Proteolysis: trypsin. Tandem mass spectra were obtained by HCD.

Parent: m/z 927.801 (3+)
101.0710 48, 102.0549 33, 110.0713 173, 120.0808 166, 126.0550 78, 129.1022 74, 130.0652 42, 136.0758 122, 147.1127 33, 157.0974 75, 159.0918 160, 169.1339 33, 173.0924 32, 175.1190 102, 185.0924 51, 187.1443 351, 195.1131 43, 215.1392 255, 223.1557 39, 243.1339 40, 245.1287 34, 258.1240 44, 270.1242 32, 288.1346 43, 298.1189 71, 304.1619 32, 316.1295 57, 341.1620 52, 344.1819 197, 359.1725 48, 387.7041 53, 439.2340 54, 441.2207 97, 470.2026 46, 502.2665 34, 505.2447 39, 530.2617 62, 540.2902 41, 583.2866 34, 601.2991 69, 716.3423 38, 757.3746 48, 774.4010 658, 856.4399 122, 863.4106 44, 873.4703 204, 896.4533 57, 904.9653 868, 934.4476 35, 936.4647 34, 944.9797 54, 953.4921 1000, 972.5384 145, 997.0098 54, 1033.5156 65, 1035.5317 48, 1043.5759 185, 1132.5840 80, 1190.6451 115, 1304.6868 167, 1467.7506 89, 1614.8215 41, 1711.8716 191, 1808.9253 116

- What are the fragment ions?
    175.1190 y1 +R
  304.1619 y2 +E
  441.2207 y3 +H
  540.2902 y4 +V
  774.4010 y6 +PH
  387.7041 y6^2
  873.4703 y7 +V
  972.5384 y8 +V
  1043.5759 y9 +A
  1190.6451 y10 +F
  1304.6868 y11 +N
  1467.7506 y12 +Y
  1614.8215 y13 +F
  1711.8716 y14 +P
  856.4399 y14^2
  1808.9253 y15 +P
  904.9653 y15^2
  953.4921 y16^2 +P
  997.0098 y17^2 +S
  215.1392 b2 +TL
  344.1819 b3 +E
  530.2617 b4 +W
  601.2991 b5 +A
  757.3746 y6-NH3
  896.4533 y15-NH3^2
  944.9797 y16-NH3^2
  583.2866 b5-H2O
  187.1443 a2
  502.2665 a4
  157.0974 internal SP-CO
  173.0924 internal AT
  185.0924 internal SP
  195.1131 internal PP
  243.1339 internal LE
  245.1287 internal PF
  258.1240 internal WA
  288.1346 internal EW-CO
  298.1189 internal EW-H2O
  316.1295 internal EW
  341.1620 internal WAT-H2O
  359.1725 internal WAT
  439.2340 internal PPPF
  505.2447 internal PPFY
  716.3423 internal PPPFYN
  102.0549 immonium E
  110.0713 immonium H
  120.0808 immonium F
  136.0758 immonium Y
  159.0918 immonium W

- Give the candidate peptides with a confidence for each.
  TLEWATSSPPPFYNFAVVPHVHER (0.99)

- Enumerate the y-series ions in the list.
  y1, y2, y3, y4, y6, y7, y8, y9, y10, y11, y12, y13, y14, y15, y16 and y17.

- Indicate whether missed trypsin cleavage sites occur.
  Count: 0.

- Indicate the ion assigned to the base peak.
  What appears at m/z 953.4921 is y16^2, namely the last 16 residues (PPPFYNFAVVPHVHER), charge 2+.